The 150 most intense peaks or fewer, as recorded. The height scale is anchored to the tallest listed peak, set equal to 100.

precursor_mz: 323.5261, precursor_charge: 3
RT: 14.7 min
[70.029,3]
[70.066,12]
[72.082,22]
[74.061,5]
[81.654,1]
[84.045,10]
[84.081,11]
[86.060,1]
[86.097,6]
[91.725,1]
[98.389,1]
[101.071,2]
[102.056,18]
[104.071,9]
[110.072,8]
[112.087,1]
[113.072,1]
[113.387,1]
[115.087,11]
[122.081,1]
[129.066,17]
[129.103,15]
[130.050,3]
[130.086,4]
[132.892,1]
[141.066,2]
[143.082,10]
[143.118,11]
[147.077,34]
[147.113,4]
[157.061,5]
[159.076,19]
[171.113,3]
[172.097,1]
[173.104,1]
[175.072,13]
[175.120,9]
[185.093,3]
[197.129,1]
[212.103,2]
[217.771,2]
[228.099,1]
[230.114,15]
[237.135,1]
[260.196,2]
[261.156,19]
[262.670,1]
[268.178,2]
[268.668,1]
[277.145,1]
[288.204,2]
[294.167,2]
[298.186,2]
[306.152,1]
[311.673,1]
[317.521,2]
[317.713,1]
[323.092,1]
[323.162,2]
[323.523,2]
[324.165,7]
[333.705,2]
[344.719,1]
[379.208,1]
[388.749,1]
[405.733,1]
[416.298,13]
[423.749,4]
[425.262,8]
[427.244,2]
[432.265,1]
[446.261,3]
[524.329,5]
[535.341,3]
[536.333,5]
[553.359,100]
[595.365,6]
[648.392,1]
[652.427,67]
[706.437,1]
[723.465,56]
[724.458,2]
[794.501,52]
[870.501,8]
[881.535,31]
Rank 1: SSAAVHRLK [0.99]
Mods: none
Explained intensity: 74%
Protein: Chromobox protein homolog 6 (CBX6, O95503)
Position in protein: 112-120
Order not fixed by the main ion series: none
Explained peaks: 72.08 (immonium V); 74.06 (y1^2); 84.08 (immonium K-NH3); 86.10 (immonium L/I); 110.07 (immonium H); 112.09 (immonium R-NH3); 115.09 (internal AA-CO); 129.10 (y1-H2O); 130.09 (y1-NH3); 141.07 (internal SA-H2O); 143.08 (internal AA); 143.12 (internal AV-CO); 147.08 (a2); 147.11 (y1); 157.06 (b2-H2O); 159.08 (internal SA); 171.11 (internal AV); 175.07 (b2); 212.10 (internal SAA-H2O); 228.10 (b3-H2O); 230.11 (internal SAA); 237.14 (internal VH); 260.20 (y2); 268.67 (y4-NH3^2); 294.17 (internal HR); 317.52 (prec-H2O^3); 379.21 (internal AAVH); 416.30 (y3); 432.27 (y8-H2O^2); 536.33 (y4-NH3); 553.36 (y4); 652.43 (y5); 706.44 (y6-NH3); 723.47 (y6); 794.50 (y7); 881.54 (y8)

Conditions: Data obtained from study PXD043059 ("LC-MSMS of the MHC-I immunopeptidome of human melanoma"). The sample derives from Homo sapiens. Protease treatment was omitted before the peptides were measured. Instrument used: orbitrap.